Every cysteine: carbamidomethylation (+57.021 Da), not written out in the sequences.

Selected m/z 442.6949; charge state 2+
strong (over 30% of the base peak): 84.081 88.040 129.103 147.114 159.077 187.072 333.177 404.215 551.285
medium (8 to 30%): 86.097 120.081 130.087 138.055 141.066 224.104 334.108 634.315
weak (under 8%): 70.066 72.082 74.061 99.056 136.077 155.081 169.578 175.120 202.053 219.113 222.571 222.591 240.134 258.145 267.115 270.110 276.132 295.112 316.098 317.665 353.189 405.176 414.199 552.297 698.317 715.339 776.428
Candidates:
1. DAM(ox)FAGEK 99%
Modified residues: oxidation on M3
Formula: C37H57N9O14S
Calculated monoisotopic mass: 883.3746 Da
Error: +0.8 ppm
Explained intensity: 75%
Backbone bonds with an ion: 5 of 7
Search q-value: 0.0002
Source protein: Glucose-6-phosphate isomerase (SMACR_00816, A0A8S9A3C7)
Organism: Sordaria macrospora
Annotation:
m/z 84.081: imm. K-NH3
m/z 88.040: a1
m/z 120.081: imm. F
m/z 129.103: y1-H2O
m/z 130.087: y1-NH3
m/z 147.114: y1
m/z 159.077: a2
m/z 187.072: b2
m/z 219.113: internal FA
m/z 258.145: y2-H2O
m/z 267.115: internal M(ox)F-CO
m/z 270.110: b3-CH4SO
m/z 295.112: internal M(ox)F
m/z 316.098: b3-H2O
m/z 333.177: y3
m/z 334.108: b3
m/z 404.215: y4
m/z 405.176: internal FAGE
m/z 551.285: y5
m/z 698.317: y6

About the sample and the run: Taxon: Sordaria macrospora. Sample conditions: genotype: wild type; medium: SWG medium. Protein digestion was performed with trypsin. Fragmentation: HCD; instrument: Q Exactive HF.